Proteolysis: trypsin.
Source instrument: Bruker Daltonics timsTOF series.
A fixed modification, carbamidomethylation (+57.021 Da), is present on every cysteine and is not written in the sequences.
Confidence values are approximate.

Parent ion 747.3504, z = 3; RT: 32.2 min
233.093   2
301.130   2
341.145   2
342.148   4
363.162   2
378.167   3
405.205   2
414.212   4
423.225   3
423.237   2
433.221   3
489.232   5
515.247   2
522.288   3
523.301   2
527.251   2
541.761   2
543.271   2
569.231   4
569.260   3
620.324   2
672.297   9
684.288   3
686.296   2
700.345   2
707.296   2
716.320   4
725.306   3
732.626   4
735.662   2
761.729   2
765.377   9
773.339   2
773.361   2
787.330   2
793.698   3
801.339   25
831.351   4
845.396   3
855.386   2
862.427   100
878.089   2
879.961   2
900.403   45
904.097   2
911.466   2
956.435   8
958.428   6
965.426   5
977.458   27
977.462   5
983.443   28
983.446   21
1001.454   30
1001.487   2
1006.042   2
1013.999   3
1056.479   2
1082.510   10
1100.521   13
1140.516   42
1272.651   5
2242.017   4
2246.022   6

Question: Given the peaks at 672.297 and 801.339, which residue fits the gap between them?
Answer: Here the gap is 129.042, a match for glutamate (E) with its residue mass of 129.043.

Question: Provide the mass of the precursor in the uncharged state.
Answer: It is 2239.029 Da, since (m/z − 1.00728) × 3 gives that value.

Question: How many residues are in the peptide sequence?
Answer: The peptide has 18 residues.

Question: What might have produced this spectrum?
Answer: LYHEEEVTVYDPQDVEFK (high, 99%)

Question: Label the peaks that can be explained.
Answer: 301.130 [int. YH]; 341.145 [int. DPQ]; 378.167 [int. VYD]; 414.212 [b3]; 423.225 [y3]; 489.232 [y8++]; 522.288 [y4]; 541.761 [b9-H2O++]; 672.297 [b5]; 716.320 [int. PQDVEF]; 765.377 [y6]; 773.339 [a6]; 801.339 [b6]; 845.396 [y7-NH3]; 862.427 [y7]; 900.403 [b7]; 965.426 [b16-NH3++]; 977.458 [y8]; 983.446 [b8-H2O]; 1001.454 [b8]; 1082.510 [b9-H2O]; 1100.521 [b9]; 1140.516 [y9]

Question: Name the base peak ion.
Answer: m/z 862.427: y7, the last 7 residues (PQDVEFK), charge 1+.